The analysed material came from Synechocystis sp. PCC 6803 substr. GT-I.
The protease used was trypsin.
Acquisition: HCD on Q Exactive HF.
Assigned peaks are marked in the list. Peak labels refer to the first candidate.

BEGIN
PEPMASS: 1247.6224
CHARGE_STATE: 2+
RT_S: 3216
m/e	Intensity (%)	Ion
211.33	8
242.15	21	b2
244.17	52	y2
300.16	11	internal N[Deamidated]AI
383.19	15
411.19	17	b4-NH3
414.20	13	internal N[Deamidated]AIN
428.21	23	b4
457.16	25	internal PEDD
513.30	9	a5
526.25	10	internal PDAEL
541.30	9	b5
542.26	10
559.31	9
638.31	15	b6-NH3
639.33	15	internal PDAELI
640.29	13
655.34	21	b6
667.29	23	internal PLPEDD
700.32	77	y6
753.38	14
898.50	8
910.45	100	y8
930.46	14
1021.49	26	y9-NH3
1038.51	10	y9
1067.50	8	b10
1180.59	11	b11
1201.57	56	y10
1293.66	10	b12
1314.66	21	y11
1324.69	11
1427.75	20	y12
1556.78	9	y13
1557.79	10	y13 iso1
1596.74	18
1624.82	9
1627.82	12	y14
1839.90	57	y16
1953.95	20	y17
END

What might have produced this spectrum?
IQN[Deamidated]AINPDAELIYQPLPEDDPK
Confidence: 0.90
Also possible: none close